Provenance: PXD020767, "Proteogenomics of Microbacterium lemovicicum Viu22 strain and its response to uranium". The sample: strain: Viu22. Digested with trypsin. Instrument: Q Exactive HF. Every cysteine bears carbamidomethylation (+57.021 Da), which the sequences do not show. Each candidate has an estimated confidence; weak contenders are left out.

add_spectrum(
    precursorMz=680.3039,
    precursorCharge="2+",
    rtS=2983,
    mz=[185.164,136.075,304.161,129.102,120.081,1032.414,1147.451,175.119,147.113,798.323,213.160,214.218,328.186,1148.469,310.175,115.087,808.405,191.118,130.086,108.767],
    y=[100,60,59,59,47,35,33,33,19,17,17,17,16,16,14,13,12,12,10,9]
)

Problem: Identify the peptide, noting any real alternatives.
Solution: IVDAYSEYDER (confident)

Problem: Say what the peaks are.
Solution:
185.164	a2
136.075	imm. Y
304.161	y2
1147.451	y9
175.119	y1
798.323	y6
213.160	b2
328.186	b3
310.175	b3-H2O

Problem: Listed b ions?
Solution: b2 and b3.

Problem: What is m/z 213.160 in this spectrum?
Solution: m/z 213.160 = b2; the first 2 residues (IV), charge 1+.